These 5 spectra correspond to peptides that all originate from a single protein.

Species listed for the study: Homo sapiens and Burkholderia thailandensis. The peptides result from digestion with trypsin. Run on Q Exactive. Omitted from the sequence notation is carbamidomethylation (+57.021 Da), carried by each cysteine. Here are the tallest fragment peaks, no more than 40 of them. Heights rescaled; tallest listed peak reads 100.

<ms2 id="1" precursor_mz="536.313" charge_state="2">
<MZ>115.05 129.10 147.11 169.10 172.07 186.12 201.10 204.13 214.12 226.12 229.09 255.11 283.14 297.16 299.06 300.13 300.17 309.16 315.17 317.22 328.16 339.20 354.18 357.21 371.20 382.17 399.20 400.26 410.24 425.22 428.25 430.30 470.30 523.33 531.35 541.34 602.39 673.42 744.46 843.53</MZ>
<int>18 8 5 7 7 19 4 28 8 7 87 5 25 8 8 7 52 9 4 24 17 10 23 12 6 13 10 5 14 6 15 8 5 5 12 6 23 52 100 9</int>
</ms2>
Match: GGNVAAATLIGK
Certainty: 99%
Peaks accounted for:
147.11	y1 +K
204.13	y2 +G
317.22	y3 +I
430.30	y4 +L
531.35	y5 +T
602.39	y6 +A
673.42	y7 +A
744.46	y8 +A
843.53	y9 +V
115.05	b2 +GG
229.09	b3 +N
328.16	b4 +V
399.20	b5 +A
129.10	y1-H2O
186.12	y2-H2O
382.17	b5-NH3
201.10	a3
300.17	a4
371.20	a5
172.07	internal GN
214.12	internal NV
315.17	internal AAAT
357.21	internal AATL

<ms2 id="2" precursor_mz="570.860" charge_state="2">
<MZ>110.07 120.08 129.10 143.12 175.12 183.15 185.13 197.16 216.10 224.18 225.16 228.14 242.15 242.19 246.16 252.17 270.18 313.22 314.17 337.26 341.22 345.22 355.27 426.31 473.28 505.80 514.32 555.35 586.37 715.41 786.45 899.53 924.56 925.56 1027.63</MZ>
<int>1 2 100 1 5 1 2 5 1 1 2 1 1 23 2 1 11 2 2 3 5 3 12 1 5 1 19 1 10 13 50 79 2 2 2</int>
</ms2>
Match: IKIAELQVAR
Certainty: 99%
Peaks accounted for:
175.12	y1 +R
246.16	y2 +A
345.22	y3 +V
473.28	y4 +Q
586.37	y5 +L
715.41	y6 +E
786.45	y7 +A
899.53	y8 +I
1027.63	y9 +K
514.32	y9++
242.19	b2 +IK
355.27	b3 +I
426.31	b4 +A
555.35	b5 +E
505.80	y9-NH3++
224.18	b2-H2O
225.16	b2-NH3
337.26	b3-H2O
185.13	internal IA
228.14	internal QV
242.15	internal LQ
313.22	internal KIA
314.17	internal IAE
341.22	internal LQV

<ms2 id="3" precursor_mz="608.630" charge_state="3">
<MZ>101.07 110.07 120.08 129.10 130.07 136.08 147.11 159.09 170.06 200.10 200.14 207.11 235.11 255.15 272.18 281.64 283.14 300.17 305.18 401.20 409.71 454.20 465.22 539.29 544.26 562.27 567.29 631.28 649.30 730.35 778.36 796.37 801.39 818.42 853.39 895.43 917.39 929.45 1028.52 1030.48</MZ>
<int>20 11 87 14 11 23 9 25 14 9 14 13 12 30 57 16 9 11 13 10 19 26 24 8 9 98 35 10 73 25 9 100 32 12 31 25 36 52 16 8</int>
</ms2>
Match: TNTHIYAQVFSPCGTK
Certainty: 99%
Peaks accounted for:
147.11	y1 +K
305.18	y3 +GT
562.27	y5 +PC
281.64	y5++
649.30	y6 +S
796.37	y7 +F
895.43	y8 +V
454.20	b4
567.29	b5 +I
730.35	b6 +Y
801.39	b7 +A
401.20	b7++
929.45	b8 +Q
1028.52	b9 +V
129.10	y1-H2O
544.26	y5-H2O
631.28	y6-H2O
778.36	y7-H2O
539.29	a5
200.10	internal AQ
207.11	internal YA-CO
235.11	internal YA
101.07	immonium Q
110.07	immonium H
120.08	immonium F
136.08	immonium Y

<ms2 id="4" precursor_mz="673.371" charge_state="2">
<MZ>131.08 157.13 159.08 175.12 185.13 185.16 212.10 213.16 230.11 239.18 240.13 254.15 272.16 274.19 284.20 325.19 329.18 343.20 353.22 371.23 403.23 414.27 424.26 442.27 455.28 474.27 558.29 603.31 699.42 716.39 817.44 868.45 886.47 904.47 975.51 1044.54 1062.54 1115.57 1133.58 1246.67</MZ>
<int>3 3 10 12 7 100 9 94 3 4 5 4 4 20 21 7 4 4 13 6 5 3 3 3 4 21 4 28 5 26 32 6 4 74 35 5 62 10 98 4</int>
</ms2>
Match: VLASASTLEAEVR
Certainty: 99%
Peaks accounted for:
175.12	y1 +R
274.19	y2 +V
403.23	y3 +E
474.27	y4 +A
603.31	y5 +E
716.39	y6 +L
817.44	y7 +T
904.47	y8 +S
975.51	y9 +A
1062.54	y10 +S
1133.58	y11 +A
1246.67	y12 +L
213.16	b2 +VL
284.20	b3 +A
371.23	b4 +S
1044.54	y10-H2O
1115.57	y11-H2O
558.29	y11-H2O++
353.22	b4-H2O
424.26	b5-H2O
185.16	a2
131.08	internal AS-CO
157.13	internal LA-CO
159.08	internal AS
185.13	internal LA
212.10	internal ASA-H2O
230.11	internal ASA
254.15	internal LAS-H2O
272.16	internal LAS
343.20	internal LASA

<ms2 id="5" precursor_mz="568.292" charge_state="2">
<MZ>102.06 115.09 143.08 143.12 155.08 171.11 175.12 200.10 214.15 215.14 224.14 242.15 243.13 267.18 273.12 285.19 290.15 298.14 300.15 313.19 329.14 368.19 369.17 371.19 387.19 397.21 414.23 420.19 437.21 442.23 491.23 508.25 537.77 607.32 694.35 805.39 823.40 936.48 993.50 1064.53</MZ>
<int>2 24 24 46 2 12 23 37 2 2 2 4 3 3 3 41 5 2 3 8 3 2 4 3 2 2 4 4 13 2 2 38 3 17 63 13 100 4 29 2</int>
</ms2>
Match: AAGIESVAFDR
Certainty: 99%
Peaks accounted for:
175.12	y1 +R
290.15	y2 +D
437.21	y3 +F
508.25	y4 +A
607.32	y5 +V
694.35	y6 +S
823.40	y7 +E
936.48	y8 +I
993.50	y9 +G
1064.53	y10 +A
143.08	b2 +AA
200.10	b3 +G
313.19	b4 +I
442.23	b5 +E
273.12	y2-NH3
420.19	y3-NH3
491.23	y4-NH3
805.39	y7-H2O
115.09	a2
285.19	a4
414.23	a5
143.12	internal GI-CO
171.11	internal GI
215.14	internal IE-CO
242.15	internal AGI
243.13	internal IE
300.15	internal GIE
371.19	internal AGIE
387.19	internal GIES
102.06	immonium E

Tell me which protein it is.
Large ribosomal subunit protein uL18 (rplR, Q2SU43, Burkholderia thailandensis).

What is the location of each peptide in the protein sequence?
IKIAELQVAR (16-25), TNTHIYAQVFSPCGTK (31-46), VLASASTLEAEVR (47-59), GGNVAAATLIGK (69-80), AAGIESVAFDR (88-98).

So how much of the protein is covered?
The coverage comes to 62 of 121 residues, or 51%.